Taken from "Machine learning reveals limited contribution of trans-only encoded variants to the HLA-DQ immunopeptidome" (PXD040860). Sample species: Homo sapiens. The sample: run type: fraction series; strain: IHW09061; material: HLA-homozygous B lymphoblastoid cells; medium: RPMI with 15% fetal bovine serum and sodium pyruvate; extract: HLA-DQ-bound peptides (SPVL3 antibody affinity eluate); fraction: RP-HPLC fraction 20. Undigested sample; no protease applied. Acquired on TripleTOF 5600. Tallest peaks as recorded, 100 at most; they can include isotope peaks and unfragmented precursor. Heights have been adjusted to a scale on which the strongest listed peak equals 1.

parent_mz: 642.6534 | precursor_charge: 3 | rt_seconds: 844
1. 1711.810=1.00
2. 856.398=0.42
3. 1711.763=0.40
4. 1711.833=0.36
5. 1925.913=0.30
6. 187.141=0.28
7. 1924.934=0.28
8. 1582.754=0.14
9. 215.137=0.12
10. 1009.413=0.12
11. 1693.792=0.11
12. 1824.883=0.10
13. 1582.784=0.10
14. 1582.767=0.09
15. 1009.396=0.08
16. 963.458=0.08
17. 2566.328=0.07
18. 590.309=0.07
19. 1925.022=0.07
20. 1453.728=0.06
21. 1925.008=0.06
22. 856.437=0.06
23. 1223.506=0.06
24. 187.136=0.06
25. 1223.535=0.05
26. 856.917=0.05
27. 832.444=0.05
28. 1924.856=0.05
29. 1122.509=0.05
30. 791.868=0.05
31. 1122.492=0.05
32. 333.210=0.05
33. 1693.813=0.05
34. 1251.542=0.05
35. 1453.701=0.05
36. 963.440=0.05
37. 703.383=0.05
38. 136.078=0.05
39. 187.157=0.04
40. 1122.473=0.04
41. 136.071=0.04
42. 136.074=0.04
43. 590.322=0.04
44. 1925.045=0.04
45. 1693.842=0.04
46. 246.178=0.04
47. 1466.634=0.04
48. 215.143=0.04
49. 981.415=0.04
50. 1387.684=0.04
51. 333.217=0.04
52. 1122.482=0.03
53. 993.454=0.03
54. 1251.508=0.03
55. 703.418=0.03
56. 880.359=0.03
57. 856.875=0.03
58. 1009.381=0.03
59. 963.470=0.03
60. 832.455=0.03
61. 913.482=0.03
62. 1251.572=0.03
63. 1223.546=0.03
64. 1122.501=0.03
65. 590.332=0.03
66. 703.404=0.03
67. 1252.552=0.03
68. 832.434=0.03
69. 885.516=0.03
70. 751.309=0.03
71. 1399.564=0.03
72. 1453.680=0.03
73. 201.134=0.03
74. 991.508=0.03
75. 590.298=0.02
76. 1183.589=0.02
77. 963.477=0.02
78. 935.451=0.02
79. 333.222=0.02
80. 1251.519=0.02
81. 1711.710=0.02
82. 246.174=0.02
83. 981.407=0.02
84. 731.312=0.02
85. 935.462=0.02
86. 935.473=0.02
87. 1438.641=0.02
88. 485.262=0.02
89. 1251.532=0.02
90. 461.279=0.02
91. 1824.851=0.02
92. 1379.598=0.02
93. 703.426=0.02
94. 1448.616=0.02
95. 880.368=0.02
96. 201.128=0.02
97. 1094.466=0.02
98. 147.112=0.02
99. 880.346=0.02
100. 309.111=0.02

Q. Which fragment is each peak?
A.
136.07: imm. Y
147.11: y1
187.14: a2
215.14: b2
246.18: y2
333.21: y3
461.28: y4
590.31: y5
703.40: y6
791.87: y13(2+)
832.44: y7
856.40: y14(2+)
935.45: a8
963.46: b8
963.48: y8
1094.47: b9
1183.59: y10
1223.54: b10
1448.62: b12-NH3
1453.70: y12
1582.75: y13
1693.79: y14-H2O
1711.81: y14
1824.88: y15
1925.91: parent

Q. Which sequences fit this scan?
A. TLEENRGYMEIEQSVK
Probability: 99%
Other contenders: -

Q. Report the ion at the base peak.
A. The peak at m/z 1711.810 is the ion y14, which here means the last 14 residues (EENRGYMEIEQSVK), charge 1+.

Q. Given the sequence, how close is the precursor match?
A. Theoretical m/z 642.6473; mass error +9.5 ppm.